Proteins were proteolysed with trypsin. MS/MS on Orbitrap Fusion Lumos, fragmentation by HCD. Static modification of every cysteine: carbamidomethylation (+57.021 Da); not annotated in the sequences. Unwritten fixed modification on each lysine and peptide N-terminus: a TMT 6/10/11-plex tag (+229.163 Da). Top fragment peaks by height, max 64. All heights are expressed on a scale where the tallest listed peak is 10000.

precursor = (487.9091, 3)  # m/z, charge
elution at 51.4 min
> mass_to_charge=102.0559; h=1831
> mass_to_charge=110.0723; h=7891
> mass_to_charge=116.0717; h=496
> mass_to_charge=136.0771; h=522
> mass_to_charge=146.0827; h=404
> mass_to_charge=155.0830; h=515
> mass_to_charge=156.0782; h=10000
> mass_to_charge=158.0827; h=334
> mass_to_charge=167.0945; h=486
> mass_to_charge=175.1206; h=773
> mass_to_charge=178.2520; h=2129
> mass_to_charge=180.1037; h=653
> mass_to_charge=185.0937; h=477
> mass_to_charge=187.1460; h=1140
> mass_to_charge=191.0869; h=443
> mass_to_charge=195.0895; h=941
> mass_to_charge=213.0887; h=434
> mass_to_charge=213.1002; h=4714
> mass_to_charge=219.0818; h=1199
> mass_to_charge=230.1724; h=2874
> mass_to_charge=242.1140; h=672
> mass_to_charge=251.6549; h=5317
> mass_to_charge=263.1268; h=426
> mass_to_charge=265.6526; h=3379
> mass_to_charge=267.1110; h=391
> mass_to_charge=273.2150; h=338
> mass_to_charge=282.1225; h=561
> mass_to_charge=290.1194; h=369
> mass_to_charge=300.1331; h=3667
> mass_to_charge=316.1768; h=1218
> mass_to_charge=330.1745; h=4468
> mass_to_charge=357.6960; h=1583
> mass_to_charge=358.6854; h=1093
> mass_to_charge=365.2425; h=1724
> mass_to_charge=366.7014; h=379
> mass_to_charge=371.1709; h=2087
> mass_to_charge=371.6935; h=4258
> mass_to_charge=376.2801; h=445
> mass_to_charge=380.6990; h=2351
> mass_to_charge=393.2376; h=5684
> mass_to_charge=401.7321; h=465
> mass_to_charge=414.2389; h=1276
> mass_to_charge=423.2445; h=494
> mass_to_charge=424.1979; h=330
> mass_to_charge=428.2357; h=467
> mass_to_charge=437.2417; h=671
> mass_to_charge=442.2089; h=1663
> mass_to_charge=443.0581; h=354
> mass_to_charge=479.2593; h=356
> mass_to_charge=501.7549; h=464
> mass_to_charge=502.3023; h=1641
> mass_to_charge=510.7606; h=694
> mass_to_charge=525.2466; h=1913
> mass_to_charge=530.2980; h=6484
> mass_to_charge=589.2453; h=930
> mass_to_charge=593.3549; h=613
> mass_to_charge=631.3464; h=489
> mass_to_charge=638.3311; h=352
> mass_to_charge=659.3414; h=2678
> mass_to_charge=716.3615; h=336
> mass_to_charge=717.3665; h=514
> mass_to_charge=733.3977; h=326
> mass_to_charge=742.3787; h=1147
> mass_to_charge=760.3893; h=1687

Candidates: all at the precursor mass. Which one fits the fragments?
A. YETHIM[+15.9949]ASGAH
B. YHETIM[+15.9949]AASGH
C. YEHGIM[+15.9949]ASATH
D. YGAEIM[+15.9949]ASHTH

Option: B; peptide: YHETIM[+15.9949]AASGH.

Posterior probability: 99%
Peak labels:
- y1+, 156.0782
- y2+, 213.1002
- y3+, 300.1331
- y4+, 371.1709
- y5+, 442.2089
- y6+, 589.2453
- b1+, 393.2376
- b2+, 530.2980
- b2++, 265.6526
- b3+, 659.3414
- b3++, 330.1745
- b4+, 760.3893
- b4++, 380.6990
- b5++, 437.2417
- b6++, 510.7606
- y2-H2O+, 195.0895
- y3-H2O+, 282.1225
- y5-H2O+, 424.1979
- y6-CH4SO+, 525.2466
- y7-CH4SO+, 638.3311
- b4-H2O+, 742.3787
- b4-H2O++, 371.6935
- b5-H2O++, 428.2357
- b6-H2O++, 501.7549
- a1+, 365.2425
- a2+, 502.3023
- a3+, 631.3464
- int M[+15.9949]A-CO, 191.0869
- int M[+15.9949]A, 219.0818
- int HE, 267.1110
- int M[+15.9949]AA, 290.1194
- Imm-E, 102.0559
- Imm-H, 110.0723
- Imm-Y, 136.0771
- intact tag, 230.1724